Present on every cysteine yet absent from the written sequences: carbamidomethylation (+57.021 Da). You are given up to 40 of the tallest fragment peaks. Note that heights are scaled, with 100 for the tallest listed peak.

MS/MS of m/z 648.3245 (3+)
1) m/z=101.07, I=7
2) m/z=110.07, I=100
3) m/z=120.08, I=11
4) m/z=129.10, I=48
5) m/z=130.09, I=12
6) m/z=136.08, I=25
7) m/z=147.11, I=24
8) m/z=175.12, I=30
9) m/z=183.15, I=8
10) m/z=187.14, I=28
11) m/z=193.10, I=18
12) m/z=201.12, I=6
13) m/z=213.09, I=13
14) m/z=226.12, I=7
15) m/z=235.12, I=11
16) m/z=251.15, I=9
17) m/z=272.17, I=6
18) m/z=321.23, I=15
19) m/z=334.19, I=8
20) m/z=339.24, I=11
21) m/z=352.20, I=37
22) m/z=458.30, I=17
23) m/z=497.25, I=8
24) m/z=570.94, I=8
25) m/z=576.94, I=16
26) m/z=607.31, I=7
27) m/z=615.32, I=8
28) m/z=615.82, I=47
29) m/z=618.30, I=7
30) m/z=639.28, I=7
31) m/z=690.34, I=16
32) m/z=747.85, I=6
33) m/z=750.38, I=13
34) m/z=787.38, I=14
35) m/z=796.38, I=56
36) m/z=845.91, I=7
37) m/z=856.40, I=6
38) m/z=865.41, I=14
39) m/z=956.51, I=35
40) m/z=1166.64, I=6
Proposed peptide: TLHPDLGTDKDKEQW(+31.99)K
Chance of being right: 35%
Neutral mass: 1941.952 Da
Fragment annotation:
ion	m/z
immonium Q	101.07
immonium H	110.07
y(1)-H2O	129.10
y(1)-NH3	130.09
y(1)	147.11
a(2)	187.14
internal PD	213.09
internal HP	235.12
internal LH	251.15
b(3)-H2O	334.19
b(3)	352.20
y(7)^2	497.25
y(14)^3	576.94
y(11)^2	690.34
y(12)^2	747.85
y(5)	750.38
y(13)-H2O^2	787.38
y(13)^2	796.38
y(14)-NH3^2	856.40
y(6)	865.41

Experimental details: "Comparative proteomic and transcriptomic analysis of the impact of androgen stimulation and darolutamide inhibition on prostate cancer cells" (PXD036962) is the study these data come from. The origin of the sample is Homo sapiens. Sample details: strain: VCaP; material: prostate cancer cell line. Protein digestion was performed with trypsin. Fragmentation was carried out by HCD, with Q Exactive Plus as the instrument.